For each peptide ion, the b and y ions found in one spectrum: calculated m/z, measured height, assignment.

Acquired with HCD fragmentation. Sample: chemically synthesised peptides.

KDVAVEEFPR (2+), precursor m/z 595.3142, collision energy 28
- 175.1190;5 (y1)
- 244.1292;44 (b2)
- 272.1717;18 (y2)
- 343.1976;47 (b3)
- 388.7005;1 (y6(2+))
- 414.2347;28 (b4)
- 419.2401;31 (y3)
- 473.7533;2 (y8(2+))
- 513.3031;30 (b5)
- 548.2827;31 (y4)
- 642.3457;9 (b6)
- 677.3253;82 (y5)
- 771.3883;9 (b7)
- 776.3937;73 (y6)
- 847.4308;100 (y7)
- 918.4567;6 (b8)
- 946.4993;73 (y8)
- 1061.5262;100 (y9)

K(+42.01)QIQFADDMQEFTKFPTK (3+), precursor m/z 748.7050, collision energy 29
- 147.1128;19 (y1)
- 299.1714;100 (b2)
- 345.2133;70 (y3)
- 379.7134;5 (b6(2+))
- 412.2554;31 (b3)
- 492.2816;30 (y4)
- 540.3140;31 (b4)
- 563.3006;5 (y9(2+))
- 620.3766;18 (y5)
- 628.8208;8 (y10(2+))
- 686.3343;6 (y11(2+))
- 687.3824;18 (b5)
- 721.4243;57 (y6)
- 779.3663;20 (y13(2+))
- 852.9005;34 (y14(2+))
- 868.4927;27 (y7)
- 916.9298;18 (y15(2+))
- 973.4719;67 (y16(2+))
- 988.4734;19 (b8)
- 997.5353;31 (y8)
- 1125.5939;9 (y9)
- 1256.6344;7 (y10)
- 1557.7253;6 (y13)

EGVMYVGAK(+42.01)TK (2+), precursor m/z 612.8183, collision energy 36
- 147.1128;4 (y1)
- 187.0713;62 (b2)
- 248.1605;20 (y2)
- 286.1397;43 (b3)
- 417.1802;4 (b4)
- 418.2660;35 (y3)
- 489.3031;15 (y4)
- 546.3246;100 (y5)
- 645.3930;83 (y6)
- 808.4564;64 (y7)
- 939.4968;37 (y8)

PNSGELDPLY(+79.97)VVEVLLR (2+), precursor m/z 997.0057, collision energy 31
- 175.1190;6 (y1)
- 212.1030;18 (b2)
- 288.2030;4 (y2)
- 299.1350;12 (b3)
- 356.1565;3 (b4)
- 401.2871;12 (y3)
- 485.1991;19 (b5)
- 500.3555;9 (y4)
- 598.2831;11 (b6)
- 629.3981;8 (y5)
- 640.8543;14 (y10(2+))
- 698.3678;1 (y11(2+))
- 713.3101;42 (b7)
- 728.4665;7 (y6)
- 827.5349;10 (y7)
- 923.4469;1 (b9)
- 1070.5646;8 (y8)
- 1166.4766;2 (b10)
- 1183.6487;3 (y9)
- 1265.5449;1 (b11)
- 1280.7014;100 (y10)
- 1395.7284;23 (y11)
- 1508.8124;10 (y12)
- 1694.8765;3 (y14)
- 1781.9084;3 (y15)